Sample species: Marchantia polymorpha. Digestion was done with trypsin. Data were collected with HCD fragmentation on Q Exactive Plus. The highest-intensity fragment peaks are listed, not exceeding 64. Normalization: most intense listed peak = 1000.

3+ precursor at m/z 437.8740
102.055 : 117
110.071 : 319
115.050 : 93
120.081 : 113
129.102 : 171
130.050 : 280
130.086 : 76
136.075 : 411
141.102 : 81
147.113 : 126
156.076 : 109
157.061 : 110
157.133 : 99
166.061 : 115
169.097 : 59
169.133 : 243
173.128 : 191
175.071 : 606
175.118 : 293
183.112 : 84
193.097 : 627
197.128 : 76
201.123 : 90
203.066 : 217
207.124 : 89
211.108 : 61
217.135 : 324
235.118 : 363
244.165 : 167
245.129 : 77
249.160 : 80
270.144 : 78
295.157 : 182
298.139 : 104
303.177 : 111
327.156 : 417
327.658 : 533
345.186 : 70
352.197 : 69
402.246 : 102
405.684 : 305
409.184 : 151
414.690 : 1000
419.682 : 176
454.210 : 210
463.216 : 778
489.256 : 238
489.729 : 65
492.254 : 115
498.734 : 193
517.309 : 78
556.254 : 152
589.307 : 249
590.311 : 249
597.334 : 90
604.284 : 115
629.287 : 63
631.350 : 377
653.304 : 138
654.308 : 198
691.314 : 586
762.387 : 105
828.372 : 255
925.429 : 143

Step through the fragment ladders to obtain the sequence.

With a charge of 3+, the precursor at m/z 437.8740 amounts to 1310.600 Da as a neutral molecule.

y ions read from the C-terminal end; the starting point is water plus a proton (19.018):
y1 175.118: +156.100 = R
y2 303.177: +128.059 = Q
y3 489.256: +186.079 = W
y4 604.284: +115.028 = D
y5 691.314: +87.030 = S
y6 828.372: +137.058 = H
y7 925.429: +97.057 = P
Subtract the last y ion from the whole peptide (MH+): 386.18 = residues not identified by this step

The steps fix <386.18>PHSDWQR, where a mass stands for residues that they leave open.

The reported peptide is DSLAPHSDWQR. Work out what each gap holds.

386.18 = DSLA (calculated 386.180)
Whole peptide: calculated 1310.600 Da, measured 1310.600.

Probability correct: 99%
What each peak is: y1 = 175.118; y2 = 303.177; y3 = 489.256; y3^2 = 245.129; y4 = 604.284; y5 = 691.314; y6 = 828.372; y6^2 = 414.690; y7 = 925.429; y7^2 = 463.216; y8^2 = 498.734; b2 = 203.066; y6-H2O^2 = 405.684; y7-H2O^2 = 454.210; y8-H2O^2 = 489.729; b3-H2O = 298.139; a2 = 175.071; internal AP-CO = 141.102; internal AP = 169.097; internal SL-CO = 173.128; internal SL-H2O = 183.112; internal SL = 201.123; internal PH-CO = 207.124; internal PH = 235.118; Imm-H = 110.071